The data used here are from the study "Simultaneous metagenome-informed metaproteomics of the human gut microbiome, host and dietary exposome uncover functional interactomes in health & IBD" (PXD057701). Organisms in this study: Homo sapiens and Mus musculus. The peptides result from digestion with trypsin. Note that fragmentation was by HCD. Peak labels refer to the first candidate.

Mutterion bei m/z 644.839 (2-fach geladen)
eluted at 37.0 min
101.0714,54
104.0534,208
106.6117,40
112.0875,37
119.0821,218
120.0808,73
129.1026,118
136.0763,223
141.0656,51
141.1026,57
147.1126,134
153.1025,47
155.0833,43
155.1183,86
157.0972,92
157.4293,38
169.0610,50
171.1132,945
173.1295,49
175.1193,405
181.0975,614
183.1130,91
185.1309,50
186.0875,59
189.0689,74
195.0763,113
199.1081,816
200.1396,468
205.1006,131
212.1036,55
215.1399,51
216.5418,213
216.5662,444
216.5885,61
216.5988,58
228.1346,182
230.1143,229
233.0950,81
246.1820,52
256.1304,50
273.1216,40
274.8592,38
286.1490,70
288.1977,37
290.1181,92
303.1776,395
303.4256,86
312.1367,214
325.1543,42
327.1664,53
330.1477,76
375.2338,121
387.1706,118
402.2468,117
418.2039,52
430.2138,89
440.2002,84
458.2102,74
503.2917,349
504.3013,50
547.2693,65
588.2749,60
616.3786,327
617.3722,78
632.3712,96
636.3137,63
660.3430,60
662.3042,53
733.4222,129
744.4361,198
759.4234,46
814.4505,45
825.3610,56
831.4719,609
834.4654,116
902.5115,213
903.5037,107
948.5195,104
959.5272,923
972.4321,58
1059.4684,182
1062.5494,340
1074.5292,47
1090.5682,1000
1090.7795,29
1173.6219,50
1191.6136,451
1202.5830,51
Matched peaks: y1 (175.1193), y2 (303.1776), y3 (402.2468), y4 (503.2917), y5 (616.3786), y6 (744.4361), y7 (831.4719), y8 (902.5115), y9 (959.5272), y10 (1090.5682), y11 (1191.6136), b2 (199.1081), b3 (330.1477), b4 (387.1706), b5 (458.2102), y2-NH3 (286.1490), y7-NH3 (814.4505), b2-H2O (181.0975), b3-H2O (312.1367), b5-H2O (440.2002), a2 (171.1132), a5 (430.2138), int. MG (189.0689), int. VQ-CO (200.1396), int. TM-CO (205.1006), int. IT (215.1399), int. VQ (228.1346), int. TM (233.0950), int. TMG (290.1181), imm(Q) (101.0714), imm(M) (104.0534), imm(R-NH3) (112.0875)
Possible peptides:
- PTMGASQITVQR (prob. 99%)
Modifications: none; Monoisotopic mass: 1287.6605 Da; Cleavages seen: 11 of 11; Organism: Mus musculus